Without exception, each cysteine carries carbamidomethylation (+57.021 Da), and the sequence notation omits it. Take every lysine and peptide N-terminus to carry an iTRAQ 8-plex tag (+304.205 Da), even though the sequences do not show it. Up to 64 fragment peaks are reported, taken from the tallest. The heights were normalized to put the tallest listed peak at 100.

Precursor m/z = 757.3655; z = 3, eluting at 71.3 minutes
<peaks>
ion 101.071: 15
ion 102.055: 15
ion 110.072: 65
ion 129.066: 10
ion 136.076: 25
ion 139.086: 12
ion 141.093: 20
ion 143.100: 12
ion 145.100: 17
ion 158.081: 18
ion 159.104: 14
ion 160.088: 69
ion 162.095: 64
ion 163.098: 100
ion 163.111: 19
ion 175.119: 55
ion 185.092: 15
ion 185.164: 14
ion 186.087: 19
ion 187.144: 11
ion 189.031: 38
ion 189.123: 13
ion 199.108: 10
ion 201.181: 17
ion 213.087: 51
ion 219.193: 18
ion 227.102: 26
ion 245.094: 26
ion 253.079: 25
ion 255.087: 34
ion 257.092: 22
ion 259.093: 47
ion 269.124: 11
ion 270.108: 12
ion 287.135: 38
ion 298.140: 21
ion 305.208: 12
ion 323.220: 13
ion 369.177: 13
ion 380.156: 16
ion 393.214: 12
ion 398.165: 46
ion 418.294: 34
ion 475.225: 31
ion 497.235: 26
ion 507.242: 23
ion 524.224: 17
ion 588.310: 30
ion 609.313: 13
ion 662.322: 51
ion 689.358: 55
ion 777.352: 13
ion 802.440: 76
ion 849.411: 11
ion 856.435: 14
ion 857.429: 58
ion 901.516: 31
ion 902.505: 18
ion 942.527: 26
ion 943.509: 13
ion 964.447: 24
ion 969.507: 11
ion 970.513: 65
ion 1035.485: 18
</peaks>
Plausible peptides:
- LSGGDDDAAGQFFPEAAQVA (prob. 60%)
Precursor neutral mass: 2269.075 Da
Explained peaks: 101.071 (immonium Q), 102.055 (immonium E), 189.123 (y2+), 418.294 (b1+), 588.310 (y6+), 849.411 (b6+), 964.447 (b7+), 1035.485 (b8+)

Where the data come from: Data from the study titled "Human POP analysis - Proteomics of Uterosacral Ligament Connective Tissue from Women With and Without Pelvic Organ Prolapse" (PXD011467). Origin (species): Homo sapiens. Recorded for this sample: material: uterosacral ligament connective tissue. Digestion: trypsin. The mass spectrometer used for acquisition was Q Exactive.